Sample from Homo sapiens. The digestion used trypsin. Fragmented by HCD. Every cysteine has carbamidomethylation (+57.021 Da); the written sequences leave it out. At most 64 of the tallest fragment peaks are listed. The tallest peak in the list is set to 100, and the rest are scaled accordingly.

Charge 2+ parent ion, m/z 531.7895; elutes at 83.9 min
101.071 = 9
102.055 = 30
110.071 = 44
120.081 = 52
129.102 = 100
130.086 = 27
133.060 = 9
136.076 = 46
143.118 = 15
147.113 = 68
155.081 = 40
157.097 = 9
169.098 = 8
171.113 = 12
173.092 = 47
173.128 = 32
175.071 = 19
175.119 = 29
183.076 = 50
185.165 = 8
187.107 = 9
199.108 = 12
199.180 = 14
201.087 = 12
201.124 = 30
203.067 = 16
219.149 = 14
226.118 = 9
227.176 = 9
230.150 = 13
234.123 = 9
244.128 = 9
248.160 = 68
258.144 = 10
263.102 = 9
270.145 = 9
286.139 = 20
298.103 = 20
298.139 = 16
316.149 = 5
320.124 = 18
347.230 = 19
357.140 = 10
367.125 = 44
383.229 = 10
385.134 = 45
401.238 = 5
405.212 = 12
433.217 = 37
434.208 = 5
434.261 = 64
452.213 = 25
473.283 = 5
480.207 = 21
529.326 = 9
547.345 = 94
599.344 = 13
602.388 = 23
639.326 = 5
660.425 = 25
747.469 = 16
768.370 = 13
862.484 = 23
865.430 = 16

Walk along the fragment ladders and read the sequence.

The precursor ion at m/z 531.7895 carries charge 2+, so its neutral mass is 1061.564 Da.

Starting from water plus a proton (19.018), the y series reads from the C-terminus:
y1 147.113: +128.095 = K
y2 248.160: +101.047 = T
y3 347.230: +99.070 = V
y4 434.261: +87.031 = S
y5 547.345: +113.084 = L/I
y6 660.425: +113.080 = L/I
y8 862.484: +202.059 = a gap that could be A + M, or D + S
Remaining mass between the last y ion and MH+: 200.09 = a gap that could be A + E

These steps get as far as (200.09 Da)(202.059 Da)LLSVTK, leaving the gaps open. Leu and Ile weigh the same, so both are written L.

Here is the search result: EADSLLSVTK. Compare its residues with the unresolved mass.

EA accounts for the 200.09 gap (calc. 200.080).
DS accounts for the 202.059 gap (calc. 202.059).
Whole peptide: calculated 1061.560 Da, measured 1061.564.

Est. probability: 99%
Peak identities: 102.055 a1 | 129.102 y1-H2O | 130.086 y1-NH3 | 147.113 y1 | 169.098 internal SV-H2O | 173.092 a2 | 173.128 internal SL-CO | 175.071 internal DS-CO | 183.076 b2-H2O | 187.107 internal SV | 199.180 internal LL-CO | 201.087 b2 | 201.124 internal SL | 203.067 internal DS | 227.176 internal LL | 230.150 y2-H2O | 248.160 y2 | 298.103 b3-H2O | 298.139 internal DSL-H2O | 316.149 internal DSL | 347.230 y3 | 385.134 b4-H2O | 401.238 internal SLLS | 434.261 y4 | 547.345 y5 | 660.425 y6 | 862.484 y8